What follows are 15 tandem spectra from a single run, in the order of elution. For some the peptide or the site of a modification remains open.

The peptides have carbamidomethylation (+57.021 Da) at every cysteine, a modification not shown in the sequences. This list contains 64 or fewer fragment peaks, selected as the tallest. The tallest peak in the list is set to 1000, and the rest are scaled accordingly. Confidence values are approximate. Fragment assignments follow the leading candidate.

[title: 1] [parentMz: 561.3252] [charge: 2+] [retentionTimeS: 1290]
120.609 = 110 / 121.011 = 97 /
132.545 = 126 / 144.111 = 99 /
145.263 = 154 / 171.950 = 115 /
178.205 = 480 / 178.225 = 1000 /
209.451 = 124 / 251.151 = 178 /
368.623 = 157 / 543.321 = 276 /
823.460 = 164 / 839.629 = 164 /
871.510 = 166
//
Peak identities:
| m/z | ion |
|---|---|
| 543.321 | y4 |
| 871.510 | y7 |
| 251.151 | b2 |
Candidate sequences:
  LHTVQPK[GG]GK	high, 85%
PTMs: a diglycine remnant of ubiquitin on K7 | Monoisotopic mass: 1120.6353 Da | Share of listed intensity explained: 18% | Backbone bonds with an ion: 2 of 8

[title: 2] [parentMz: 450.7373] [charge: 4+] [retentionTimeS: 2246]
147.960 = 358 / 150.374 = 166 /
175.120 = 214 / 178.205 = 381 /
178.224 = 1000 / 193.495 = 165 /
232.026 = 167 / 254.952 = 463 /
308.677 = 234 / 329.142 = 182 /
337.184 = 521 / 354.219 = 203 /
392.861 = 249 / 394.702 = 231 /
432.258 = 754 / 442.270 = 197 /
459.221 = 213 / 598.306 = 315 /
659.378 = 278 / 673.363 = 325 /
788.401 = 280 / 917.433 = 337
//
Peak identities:
| m/z | ion |
|---|---|
| 175.120 | y1 |
| 308.677 | y5²⁺ |
| 673.363 | y6 |
| 337.184 | y6²⁺ |
| 788.401 | y7 |
| 394.702 | y7²⁺ |
| 917.433 | y8 |
| 459.221 | y8²⁺ |
Candidate sequences:
  VAK[GG]VSQGVEDGPDTKR	high, 90%
PTMs: a diglycine remnant of ubiquitin on K3 | Monoisotopic mass: 1798.9173 Da | Share of listed intensity explained: 33% | Backbone bonds with an ion: 5 of 15

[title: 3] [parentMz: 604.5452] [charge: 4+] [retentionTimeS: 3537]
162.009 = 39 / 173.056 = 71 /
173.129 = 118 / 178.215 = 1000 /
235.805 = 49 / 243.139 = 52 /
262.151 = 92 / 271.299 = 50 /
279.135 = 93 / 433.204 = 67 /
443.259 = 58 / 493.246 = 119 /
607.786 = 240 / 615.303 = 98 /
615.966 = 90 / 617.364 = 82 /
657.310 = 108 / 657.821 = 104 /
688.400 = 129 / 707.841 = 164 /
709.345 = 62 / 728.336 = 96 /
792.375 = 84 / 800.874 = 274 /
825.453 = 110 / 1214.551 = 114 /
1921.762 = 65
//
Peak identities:
| m/z | ion |
|---|---|
| 262.151 | y2 |
| 617.364 | y5 |
| 688.400 | y6 |
| 825.453 | y7 |
| 493.246 | y8²⁺ |
| 1214.551 | y10 |
| 607.786 | y10²⁺ |
| 657.310 | y11²⁺ |
| 707.841 | y12²⁺ |
| 800.874 | y14²⁺ |
| 173.056 | b2 |
| 792.375 | y14-NH3²⁺ |
| 443.259 | internal-SLK[GG] |
Candidate sequences:
  GDSLSLK[GG]GETVNDCHAEIISR	very high, 99%
PTMs: a diglycine remnant of ubiquitin on K7 | Monoisotopic mass: 2414.1496 Da | Share of listed intensity explained: 45% | Backbone bonds with an ion: 10 of 20

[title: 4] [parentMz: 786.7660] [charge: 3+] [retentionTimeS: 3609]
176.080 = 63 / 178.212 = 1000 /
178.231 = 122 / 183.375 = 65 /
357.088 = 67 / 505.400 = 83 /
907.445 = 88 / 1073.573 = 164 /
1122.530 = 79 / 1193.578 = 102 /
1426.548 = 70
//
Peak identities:
| m/z | ion |
|---|---|
| 907.445 | y8 |
| 1122.530 | y10 |
| 1193.578 | y11 |
Candidate sequences:
  RIENAK[GG]ILIANTGMDTDKIK	low, 55%

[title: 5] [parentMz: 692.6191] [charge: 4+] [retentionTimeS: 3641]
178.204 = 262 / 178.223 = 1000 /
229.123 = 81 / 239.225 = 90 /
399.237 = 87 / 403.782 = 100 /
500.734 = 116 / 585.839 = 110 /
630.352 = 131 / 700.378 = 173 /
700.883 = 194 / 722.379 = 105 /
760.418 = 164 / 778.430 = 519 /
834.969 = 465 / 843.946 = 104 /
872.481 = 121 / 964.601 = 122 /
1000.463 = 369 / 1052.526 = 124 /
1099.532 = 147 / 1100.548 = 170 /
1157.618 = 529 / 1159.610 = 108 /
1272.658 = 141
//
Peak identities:
| m/z | ion |
|---|---|
| 1157.618 | y10 |
| 700.378 | y11²⁺ |
| 778.430 | y13²⁺ |
| 834.969 | y14²⁺ |
| 722.379 | b6 |
| 1000.463 | b8 |
| 500.734 | b8²⁺ |
| 1099.532 | b9 |
| 399.237 | internal-GVK[GG] |
| 700.883 | y11²⁺ 13C |
Candidate sequences:
  VKETTYYDVLGVK[GG]PNATQEELKK	moderate, 75%
  VKETTYYDVLGVKPNATQEELK[GG]K	very low, 10%
The doubt is over which residue is modified.

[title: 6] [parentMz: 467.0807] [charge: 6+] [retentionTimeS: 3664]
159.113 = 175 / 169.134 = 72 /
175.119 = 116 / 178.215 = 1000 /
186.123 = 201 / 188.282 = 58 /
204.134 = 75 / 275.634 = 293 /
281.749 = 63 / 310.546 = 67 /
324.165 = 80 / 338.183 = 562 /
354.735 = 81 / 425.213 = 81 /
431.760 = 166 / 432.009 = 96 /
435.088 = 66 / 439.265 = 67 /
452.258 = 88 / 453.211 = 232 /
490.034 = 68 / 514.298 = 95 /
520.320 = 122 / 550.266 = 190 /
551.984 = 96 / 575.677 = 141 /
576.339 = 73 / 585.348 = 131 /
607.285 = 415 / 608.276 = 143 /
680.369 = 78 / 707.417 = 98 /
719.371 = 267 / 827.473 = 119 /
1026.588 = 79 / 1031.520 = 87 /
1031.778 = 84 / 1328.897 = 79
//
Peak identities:
| m/z | ion |
|---|---|
| 175.119 | y1 |
| 338.183 | y2 |
| 453.211 | y3 |
| 550.266 | y4 |
| 275.634 | y4²⁺ |
| 607.285 | y5 |
| 324.165 | b3 |
| 452.258 | b4 |
| 680.369 | b6 |
| 514.298 | b13³⁺ |
| 827.473 | b14²⁺ |
| 551.984 | b14³⁺ |
| 159.113 | a2 |
Candidate sequences:
  SVHKVEPITK[GG]HIGLVYSGMGPDYR	high, 90%
PTMs: a diglycine remnant of ubiquitin on K10 | Monoisotopic mass: 2796.4381 Da | Share of listed intensity explained: 42% | Backbone bonds with an ion: 10 of 23

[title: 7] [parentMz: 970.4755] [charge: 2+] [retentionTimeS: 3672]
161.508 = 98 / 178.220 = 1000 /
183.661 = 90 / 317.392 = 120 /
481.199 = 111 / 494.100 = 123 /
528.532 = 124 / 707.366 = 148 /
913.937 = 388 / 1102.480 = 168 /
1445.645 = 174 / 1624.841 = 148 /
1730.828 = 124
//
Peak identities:
| m/z | ion |
|---|---|
| 481.199 | y4 |
| 1102.480 | y9 |
| 1445.645 | y11 |
| 913.937 | y16²⁺ |
Candidate sequences:
  IPGGGITK[GG]TLYDESCSK	high, 90%
PTMs: a diglycine remnant of ubiquitin on K8 | Monoisotopic mass: 1938.9357 Da | Share of listed intensity explained: 30% | Backbone bonds with an ion: 4 of 16

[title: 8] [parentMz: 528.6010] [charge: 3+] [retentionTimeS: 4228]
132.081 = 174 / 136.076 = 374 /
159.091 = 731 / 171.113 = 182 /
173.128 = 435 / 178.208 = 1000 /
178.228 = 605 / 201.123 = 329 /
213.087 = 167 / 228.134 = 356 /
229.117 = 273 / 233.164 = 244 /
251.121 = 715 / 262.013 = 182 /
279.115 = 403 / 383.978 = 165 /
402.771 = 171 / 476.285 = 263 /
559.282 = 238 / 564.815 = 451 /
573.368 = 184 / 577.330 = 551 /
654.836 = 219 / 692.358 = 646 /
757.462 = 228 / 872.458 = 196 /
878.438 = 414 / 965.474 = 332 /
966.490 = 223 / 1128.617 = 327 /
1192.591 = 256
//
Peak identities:
| m/z | ion |
|---|---|
| 476.285 | y3 |
| 577.330 | y4 |
| 692.358 | y5 |
| 878.438 | y6 |
| 965.474 | y7 |
| 1192.591 | y10 |
| 279.115 | b2 |
| 559.282 | y9-H2O²⁺ |
| 251.121 | a2 |
| 171.113 | internal-IG |
| 173.128 | internal-LS-CO |
| 201.123 | internal-LS |
| 228.134 | internal-IGG |
| 159.091 | imm. W |
Candidate sequences:
  MFIGGLSWDTSK[GG]K	high, 85%
  MFIGGLSWDTSKK[GG]	very low, 15%
The doubt is over which residue is modified.
PTMs: a diglycine remnant of ubiquitin on K12 | Monoisotopic mass: 1582.7814 Da | Share of listed intensity explained: 53% | Backbone bonds with an ion: 7 of 12

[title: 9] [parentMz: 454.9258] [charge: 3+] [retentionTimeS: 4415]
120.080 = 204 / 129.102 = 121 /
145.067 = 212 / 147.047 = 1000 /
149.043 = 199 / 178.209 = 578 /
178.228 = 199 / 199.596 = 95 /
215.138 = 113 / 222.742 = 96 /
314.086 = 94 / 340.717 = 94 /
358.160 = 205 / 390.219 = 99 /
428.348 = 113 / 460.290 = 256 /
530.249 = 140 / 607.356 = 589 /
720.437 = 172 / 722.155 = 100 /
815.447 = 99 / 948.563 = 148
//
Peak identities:
| m/z | ion |
|---|---|
| 460.290 | y3 |
| 607.356 | y4 |
| 720.437 | y5 |
| 948.563 | y7 |
| 530.249 | b5 |
| 129.102 | y1-H2O |
| 358.160 | internal-IED |
| 120.080 | imm. F |
Candidate sequences:
  ATIEDILFK[GG]AK	high, 95%
PTMs: a diglycine remnant of ubiquitin on K9 | Monoisotopic mass: 1361.7555 Da | Share of listed intensity explained: 37% | Backbone bonds with an ion: 5 of 10

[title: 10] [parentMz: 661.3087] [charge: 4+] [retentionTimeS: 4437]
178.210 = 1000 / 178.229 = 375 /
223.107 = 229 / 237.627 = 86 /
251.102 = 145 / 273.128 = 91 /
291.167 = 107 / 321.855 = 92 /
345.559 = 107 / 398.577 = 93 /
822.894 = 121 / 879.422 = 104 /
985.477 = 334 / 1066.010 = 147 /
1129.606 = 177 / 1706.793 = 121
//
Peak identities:
| m/z | ion |
|---|---|
| 291.167 | y3 |
| 822.894 | y13²⁺ |
| 985.477 | y16²⁺ |
| 251.102 | b2 |
| 223.107 | a2 |
Candidate sequences:
  YSYVCPDLVK[GG]EFNKYDTDGSK	low, 50%
  YSYVCPDLVKEFNK[GG]YDTDGSK	very low, 35%
The doubt is over which residue is modified.

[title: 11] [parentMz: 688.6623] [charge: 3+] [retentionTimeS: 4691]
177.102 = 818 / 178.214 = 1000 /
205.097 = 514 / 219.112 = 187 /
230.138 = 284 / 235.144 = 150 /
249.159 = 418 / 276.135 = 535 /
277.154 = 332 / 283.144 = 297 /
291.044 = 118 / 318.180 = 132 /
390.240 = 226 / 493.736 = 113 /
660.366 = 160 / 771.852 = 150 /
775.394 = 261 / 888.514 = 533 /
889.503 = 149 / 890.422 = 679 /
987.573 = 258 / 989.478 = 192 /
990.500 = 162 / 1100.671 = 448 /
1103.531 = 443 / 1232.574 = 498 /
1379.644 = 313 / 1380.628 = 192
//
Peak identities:
| m/z | ion |
|---|---|
| 660.366 | y5 |
| 775.394 | y6 |
| 890.422 | y7 |
| 1103.531 | y9 |
| 1232.574 | y10 |
| 1379.644 | y11 |
| 771.852 | y12²⁺ |
| 205.097 | b2 |
| 276.135 | b3 |
| 177.102 | a2 |
| 219.112 | internal-FA |
| 318.180 | internal-AFV |
Candidate sequences:
  GFAFVYFENVDDAK[GG]EAK	high, 95%
PTMs: a diglycine remnant of ubiquitin on K14 | Monoisotopic mass: 2062.9636 Da | Share of listed intensity explained: 49% | Backbone bonds with an ion: 9 of 16

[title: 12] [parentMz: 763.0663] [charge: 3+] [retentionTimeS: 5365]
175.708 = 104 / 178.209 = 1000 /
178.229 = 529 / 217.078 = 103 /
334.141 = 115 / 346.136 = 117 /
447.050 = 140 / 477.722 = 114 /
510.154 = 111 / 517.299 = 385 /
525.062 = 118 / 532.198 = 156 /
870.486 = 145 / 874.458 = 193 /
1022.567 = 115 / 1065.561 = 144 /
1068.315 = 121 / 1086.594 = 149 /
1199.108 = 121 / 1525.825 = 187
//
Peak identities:
| m/z | ion |
|---|---|
| 517.299 | y5 |
| 874.458 | y7 |
| 1086.594 | y9 |
| 1525.825 | y14 |
| 217.078 | b2 |
| 346.136 | b3-H2O |
| 532.198 | b5-H2O |
Candidate sequences:
  ESFADVLPEAAALVK[GG]DPSVSK	high, 90%
PTMs: a diglycine remnant of ubiquitin on K15 | Monoisotopic mass: 2286.1743 Da | Share of listed intensity explained: 31% | Backbone bonds with an ion: 5 of 20

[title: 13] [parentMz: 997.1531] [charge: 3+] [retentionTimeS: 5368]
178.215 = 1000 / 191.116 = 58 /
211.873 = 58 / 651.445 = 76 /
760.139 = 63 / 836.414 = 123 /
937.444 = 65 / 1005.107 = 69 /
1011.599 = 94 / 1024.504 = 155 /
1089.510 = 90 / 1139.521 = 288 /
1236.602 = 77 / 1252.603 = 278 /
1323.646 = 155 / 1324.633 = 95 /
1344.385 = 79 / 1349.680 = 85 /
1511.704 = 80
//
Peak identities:
| m/z | ion |
|---|---|
| 836.414 | y7 |
| 1024.504 | y9 |
| 1139.521 | y10 |
| 1252.603 | y11 |
| 1323.646 | y12 |
| 1511.704 | y14 |
| 1236.602 | b10 |
| 1349.680 | b11 |
| 191.116 | a2 |
Candidate sequences:
  AFAEK[GG]NNLSFIETSALDSTNVEEAFK	high, 90%
PTMs: a diglycine remnant of ubiquitin on K5 | Monoisotopic mass: 2988.4353 Da | Share of listed intensity explained: 43% | Backbone bonds with an ion: 8 of 25

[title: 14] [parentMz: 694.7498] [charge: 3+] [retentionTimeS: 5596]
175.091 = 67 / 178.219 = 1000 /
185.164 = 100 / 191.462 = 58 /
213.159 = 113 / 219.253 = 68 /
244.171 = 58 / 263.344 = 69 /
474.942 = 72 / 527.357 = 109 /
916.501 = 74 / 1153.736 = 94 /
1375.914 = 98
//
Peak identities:
| m/z | ion |
|---|---|
| 527.357 | y5 |
| 1153.736 | y10 |
| 213.159 | b2 |
| 185.164 | a2 |
Candidate sequences:
  VLLVGADNFTLLGK[GG]PLLGK	low, 55%

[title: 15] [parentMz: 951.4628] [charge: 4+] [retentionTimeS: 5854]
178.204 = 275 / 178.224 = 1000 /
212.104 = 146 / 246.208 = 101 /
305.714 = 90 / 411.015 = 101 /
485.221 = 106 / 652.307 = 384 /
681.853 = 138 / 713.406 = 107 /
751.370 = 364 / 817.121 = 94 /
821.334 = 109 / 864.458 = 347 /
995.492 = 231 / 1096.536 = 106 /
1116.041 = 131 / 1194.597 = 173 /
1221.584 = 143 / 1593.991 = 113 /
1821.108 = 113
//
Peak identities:
| m/z | ion |
|---|---|
| 652.307 | y6 |
| 751.370 | y7 |
| 864.458 | y8 |
| 995.492 | y9 |
| 1194.597 | y11 |
| 681.853 | y13²⁺ |
| 485.221 | b5-H2O |
Candidate sequences:
  SGFNPNQGFFK[GG]TTNEGLLYPNPAAQMLVGDSFAR	low, 60%

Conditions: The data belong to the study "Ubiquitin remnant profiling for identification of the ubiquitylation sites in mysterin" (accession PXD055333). organism=Homo sapiens. HEK293T lysates trypsin-digested; K-ε-GG ubiquitin remnant peptides enriched (PTMScan kit); EASY-nLC 1200 C18 120-min gradient; Orbitrap Fusion Lumos DDA, HCD 30%. Recorded for this sample: strain: HEK293T; material: cells; genotype: mysterin ATPase mutant (K2426A/K2775A) overexpression; extract: K-ε-GG ubiquitin remnant peptide enrichment. Proteins were subjected to digestion with trypsin. Peptides were fragmented with HCD and the spectra were recorded on Orbitrap Fusion Lumos.